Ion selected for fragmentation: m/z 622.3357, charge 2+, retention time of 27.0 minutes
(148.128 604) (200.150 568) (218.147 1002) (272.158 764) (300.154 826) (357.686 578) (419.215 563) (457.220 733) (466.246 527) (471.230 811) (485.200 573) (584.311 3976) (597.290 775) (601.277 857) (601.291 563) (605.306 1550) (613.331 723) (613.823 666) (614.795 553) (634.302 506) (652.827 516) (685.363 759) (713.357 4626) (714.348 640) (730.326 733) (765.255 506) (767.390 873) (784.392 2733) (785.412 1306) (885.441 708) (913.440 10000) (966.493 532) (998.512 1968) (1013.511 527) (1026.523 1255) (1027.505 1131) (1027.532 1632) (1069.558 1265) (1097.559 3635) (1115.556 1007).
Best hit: [+57.0215]-RQELEAELAK
Conf.: likely
Alternative assignments: RQE[+57.0215]LEAELAK - long shot
Precursor neutral mass: 1242.657 Da
Annotation, assuming the first:
218.15 → y2
457.22 → b7++
471.23 → b3
584.31 → b4
613.33 → p-H2O++
613.82 → p-NH3++
685.36 → a5
713.36 → b5
784.39 → b6
885.44 → y8-NH3
913.44 → b7
1013.51 → y9-NH3
1026.52 → b8
1069.56 → a9
1097.56 → b9

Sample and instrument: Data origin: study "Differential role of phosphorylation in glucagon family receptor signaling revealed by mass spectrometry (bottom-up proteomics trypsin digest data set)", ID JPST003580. The analysed material came from Homo sapiens. The sample: strain: FreeStyle 293-F; material: cells; treatment: biotinylated GCGR agonist; dose: 1 µM; time: 10 min. Protein cleavage by trypsin.